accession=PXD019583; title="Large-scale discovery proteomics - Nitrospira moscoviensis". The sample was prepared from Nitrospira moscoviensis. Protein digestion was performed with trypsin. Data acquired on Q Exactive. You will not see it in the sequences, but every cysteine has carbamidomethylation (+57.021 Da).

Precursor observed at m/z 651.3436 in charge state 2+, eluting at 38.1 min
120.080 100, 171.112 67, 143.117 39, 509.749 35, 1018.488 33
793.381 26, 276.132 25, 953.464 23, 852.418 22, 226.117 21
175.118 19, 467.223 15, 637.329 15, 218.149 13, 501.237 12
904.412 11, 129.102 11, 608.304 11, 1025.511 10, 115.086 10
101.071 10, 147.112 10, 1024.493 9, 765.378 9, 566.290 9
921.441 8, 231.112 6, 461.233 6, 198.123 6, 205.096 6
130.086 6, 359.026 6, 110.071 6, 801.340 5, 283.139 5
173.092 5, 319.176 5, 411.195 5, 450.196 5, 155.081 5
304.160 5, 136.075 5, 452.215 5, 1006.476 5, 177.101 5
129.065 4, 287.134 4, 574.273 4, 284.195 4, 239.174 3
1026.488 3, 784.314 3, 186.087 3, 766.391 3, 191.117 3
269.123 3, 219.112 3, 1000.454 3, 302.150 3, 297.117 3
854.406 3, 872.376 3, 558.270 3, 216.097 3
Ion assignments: y1 +K 147.11; y2 +A 218.15; y4 +NE 461.23; y5 +F 608.30; y7 +GQ 793.38; y8 +Q 921.44; y9 +P 1018.49; y9 2+ 509.75; y10 2+ +L 566.29; b2 +AV 171.11; b3 +L 284.20; y1-H2O 129.10; y1-NH3 130.09; y8-NH3 904.41; y8-H2O 2+ 452.22; y9-NH3 2+ 501.24; a2 143.12; int QG 186.09; int PQ-CO 198.12; int PQ 226.12; int PQG 283.14; int PQGQ 411.20; Imm-Q 101.07; Imm-F 120.08
Call: AVLPQGQFNEAK
Estimated probability: 99%
PTMs: none
Intensity explained: 62%
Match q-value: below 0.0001
Source protein: Pentapeptide repeat protein (NITMOv2_3836, A0A0K2GGY8)
Species: Nitrospira moscoviensis
Precursor neutral mass: 1300.673 Da
Order taken from the database: A1-V2, G6-Q7, N9-E10
Likely co-fragmented peptide: AGFATSQAVYER, 2+, precursor 650.32. Ions: b2 129.07; y1 175.12; b3 276.13; y2 304.16; y3 467.22; y5 637.33; y7 852.42; y8 953.46